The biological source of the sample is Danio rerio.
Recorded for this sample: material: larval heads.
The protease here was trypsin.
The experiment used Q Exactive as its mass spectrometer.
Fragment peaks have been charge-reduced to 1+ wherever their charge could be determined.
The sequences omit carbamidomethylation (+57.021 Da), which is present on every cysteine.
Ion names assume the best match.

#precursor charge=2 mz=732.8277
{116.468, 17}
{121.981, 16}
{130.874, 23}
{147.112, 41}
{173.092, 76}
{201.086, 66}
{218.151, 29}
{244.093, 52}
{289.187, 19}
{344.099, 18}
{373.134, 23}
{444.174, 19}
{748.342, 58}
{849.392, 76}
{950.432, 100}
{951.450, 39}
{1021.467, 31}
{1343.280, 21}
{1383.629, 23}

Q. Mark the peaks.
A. 950.432: y10, 849.392: y9, 173.092: a2, 201.086: b2, 748.342: y8, 244.093: internal GDA, 147.112: y1, 1021.467: y11, 218.151: y2, 373.134: b4, 444.174: b5, 289.187: y3

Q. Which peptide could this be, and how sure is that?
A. AEGDAATTN[+0.9840]GSAEAAK
How sure: 0.90

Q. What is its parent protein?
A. MARCKS-related protein 1-B (marcksl1b, Q6NWH2), residues 44 to 59.

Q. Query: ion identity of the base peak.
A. Assignment for m/z 950.432: y10, i.e. the last 10 residues (TTNGSAEAAK), charge 1+.

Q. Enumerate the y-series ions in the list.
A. y1, y2, y3, y8, y9, y10 and y11.

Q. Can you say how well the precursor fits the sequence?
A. Error in ppm: +2.2 (calculated m/z 732.8261).